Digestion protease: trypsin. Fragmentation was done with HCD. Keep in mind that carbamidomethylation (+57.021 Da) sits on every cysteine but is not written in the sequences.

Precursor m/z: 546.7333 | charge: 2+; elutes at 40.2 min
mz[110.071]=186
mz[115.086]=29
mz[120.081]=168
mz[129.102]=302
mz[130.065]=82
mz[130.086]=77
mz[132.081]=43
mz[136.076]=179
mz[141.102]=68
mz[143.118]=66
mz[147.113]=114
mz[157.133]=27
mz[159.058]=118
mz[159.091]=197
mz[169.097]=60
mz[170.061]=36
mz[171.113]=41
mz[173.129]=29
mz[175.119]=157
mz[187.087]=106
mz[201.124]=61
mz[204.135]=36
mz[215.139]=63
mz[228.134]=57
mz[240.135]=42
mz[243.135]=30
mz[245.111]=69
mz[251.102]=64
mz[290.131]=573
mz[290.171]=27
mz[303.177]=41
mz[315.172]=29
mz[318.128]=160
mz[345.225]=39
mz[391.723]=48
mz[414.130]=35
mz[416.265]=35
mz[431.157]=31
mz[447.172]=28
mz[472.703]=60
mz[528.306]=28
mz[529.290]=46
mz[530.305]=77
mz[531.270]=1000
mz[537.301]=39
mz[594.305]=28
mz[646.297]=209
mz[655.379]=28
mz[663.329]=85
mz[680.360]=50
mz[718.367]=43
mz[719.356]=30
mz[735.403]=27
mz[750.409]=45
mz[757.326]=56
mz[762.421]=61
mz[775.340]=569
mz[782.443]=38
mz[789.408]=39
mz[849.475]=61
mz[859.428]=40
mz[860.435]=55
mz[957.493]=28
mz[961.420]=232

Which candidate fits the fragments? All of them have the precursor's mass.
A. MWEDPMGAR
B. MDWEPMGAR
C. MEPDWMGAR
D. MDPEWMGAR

Answer: A
b and y ions matched in the spectrum: 8 for A, 4 for B, 3 for C and 3 for D.

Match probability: 0.99
Explained peaks: 531.270: y5 | 290.131: a2 | 775.340: y7 | 961.420: y8 | 646.297: y6 | 159.091: Imm-W | 318.128: b2 | 175.119: y1 | 472.703: y8-NH3(2+) | 757.326: y7-H2O | 303.177: y3 | 431.157: int. WED | 447.172: b3